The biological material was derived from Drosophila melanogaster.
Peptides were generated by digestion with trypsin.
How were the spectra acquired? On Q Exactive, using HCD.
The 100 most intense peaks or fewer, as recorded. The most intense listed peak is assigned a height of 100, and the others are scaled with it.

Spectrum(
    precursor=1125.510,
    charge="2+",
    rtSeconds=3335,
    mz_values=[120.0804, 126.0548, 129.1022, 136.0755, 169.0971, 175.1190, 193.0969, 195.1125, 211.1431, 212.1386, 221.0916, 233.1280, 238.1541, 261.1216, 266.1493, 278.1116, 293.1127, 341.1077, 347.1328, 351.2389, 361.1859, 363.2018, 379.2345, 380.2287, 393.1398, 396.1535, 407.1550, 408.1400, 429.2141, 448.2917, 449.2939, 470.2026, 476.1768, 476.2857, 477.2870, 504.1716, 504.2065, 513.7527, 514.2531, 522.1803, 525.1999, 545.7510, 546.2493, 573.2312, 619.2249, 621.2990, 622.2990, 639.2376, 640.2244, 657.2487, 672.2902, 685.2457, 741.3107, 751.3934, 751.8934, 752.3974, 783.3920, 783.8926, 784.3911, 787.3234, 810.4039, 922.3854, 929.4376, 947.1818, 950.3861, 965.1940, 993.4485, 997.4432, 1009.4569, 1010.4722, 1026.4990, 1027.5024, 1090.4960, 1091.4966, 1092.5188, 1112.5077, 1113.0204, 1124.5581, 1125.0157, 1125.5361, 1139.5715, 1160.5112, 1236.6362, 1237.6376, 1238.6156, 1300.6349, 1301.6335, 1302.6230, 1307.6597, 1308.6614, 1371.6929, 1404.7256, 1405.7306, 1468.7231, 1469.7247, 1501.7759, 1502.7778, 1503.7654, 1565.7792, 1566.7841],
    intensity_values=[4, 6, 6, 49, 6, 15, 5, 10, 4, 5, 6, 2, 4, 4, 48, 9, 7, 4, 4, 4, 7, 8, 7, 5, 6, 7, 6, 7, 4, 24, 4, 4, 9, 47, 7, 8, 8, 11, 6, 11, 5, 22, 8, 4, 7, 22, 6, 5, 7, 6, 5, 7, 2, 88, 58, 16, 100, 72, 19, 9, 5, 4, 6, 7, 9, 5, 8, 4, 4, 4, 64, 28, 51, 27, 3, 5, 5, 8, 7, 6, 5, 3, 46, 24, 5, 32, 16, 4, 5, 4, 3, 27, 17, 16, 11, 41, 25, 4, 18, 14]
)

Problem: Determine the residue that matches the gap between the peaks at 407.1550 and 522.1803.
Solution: Here the gap is 115.0253, a match for aspartate (D) with its residue mass of 115.0269.

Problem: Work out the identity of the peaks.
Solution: 136.0755 imm(Y) | 175.1190 y1 | 266.1493 int(PPA) | 278.1116 b3 | 361.1859 y3 | 363.2018 int(PPAP) | 379.2345 int(PAPL) | 407.1550 b4 | 408.1400 int(YED) | 429.2141 int(YPPA) | 470.2026 int(PPQM(ox)) | 476.2857 int(PPAPL) | 477.2870 int(PPAPL) iso1 | 504.1716 b5-H2O | 522.1803 b5 | 621.2990 y5 | 622.2990 y5 iso1 | 657.2487 a6 | 685.2457 b6 | 751.3934 y14-CH4SO++ | 751.8934 y14-CH4SO++ iso1 | 752.3974 y14-CH4SO++ iso2 | 783.3920 y14++ | 783.8926 y14++ iso1 | 784.3911 y14++ iso2 | 950.3861 b9 | 993.4485 y8 | 1026.4990 y9-CH4SO | 1027.5024 y9-CH4SO iso1 | 1090.4960 y9 | 1091.4966 y9 iso1 | 1160.5112 b11 | 1236.6362 y11-CH4SO | 1237.6376 y11-CH4SO iso1 | 1300.6349 y11 | 1301.6335 y11 iso1 | 1404.7256 y13-CH4SO | 1405.7306 y13-CH4SO iso1 | 1468.7231 y13 | 1469.7247 y13 iso1 | 1501.7759 y14-CH4SO | 1502.7778 y14-CH4SO iso1 | 1565.7792 y14 | 1566.7841 y14 iso1

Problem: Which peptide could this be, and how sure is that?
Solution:
- GGYEDYPPAPLPPQM(ox)PYGER [99%]

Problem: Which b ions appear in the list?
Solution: b3, b4, b5, b6, b9 and b11.